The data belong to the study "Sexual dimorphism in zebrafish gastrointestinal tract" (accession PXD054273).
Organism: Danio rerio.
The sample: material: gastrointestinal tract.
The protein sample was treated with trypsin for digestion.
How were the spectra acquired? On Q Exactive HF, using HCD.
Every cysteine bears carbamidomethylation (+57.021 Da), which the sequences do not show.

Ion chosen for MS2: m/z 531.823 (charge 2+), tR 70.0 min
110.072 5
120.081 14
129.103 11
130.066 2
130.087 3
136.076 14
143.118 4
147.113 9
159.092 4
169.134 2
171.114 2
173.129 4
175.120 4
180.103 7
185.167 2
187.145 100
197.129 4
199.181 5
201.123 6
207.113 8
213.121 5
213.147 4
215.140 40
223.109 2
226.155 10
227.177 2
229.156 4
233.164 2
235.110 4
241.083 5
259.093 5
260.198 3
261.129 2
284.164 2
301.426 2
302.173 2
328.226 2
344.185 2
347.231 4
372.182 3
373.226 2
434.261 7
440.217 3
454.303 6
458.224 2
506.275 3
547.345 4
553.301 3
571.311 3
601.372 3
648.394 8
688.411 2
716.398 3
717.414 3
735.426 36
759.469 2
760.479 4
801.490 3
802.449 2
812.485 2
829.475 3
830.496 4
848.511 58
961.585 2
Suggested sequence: TLLSTLSSIK
Match confidence: very high, 99%
Competing matches: nothing close
Mods: none
Chemical formula: C47H87N11O16
Share of listed intensity explained: 66%
Cleavages seen: 9 of 9
Source protein: Rab3 GTPase-activating protein non-catalytic subunit isoform X1 (rab3gap2, A0A8M6YTS4)
Location: 784-793
Protein's organism: Danio rerio
Measured neutral mass: 1061.631 Da
Order not fixed by the main ion series: none
Marked peaks:
147.113: y1
260.198: y2
347.231: y3
434.261: y4
547.345: y5
648.394: y6
735.426: y7
848.511: y8
961.585: y9
215.140: b2
328.226: b3
129.103: y1-H2O
130.087: y1-NH3
717.414: y7-H2O
830.496: y8-H2O
197.129: b2-H2O
187.145: a2
173.129: int. LS-CO
199.181: int. LL-CO
201.123: int. LS
227.177: int. LL
302.173: int. LST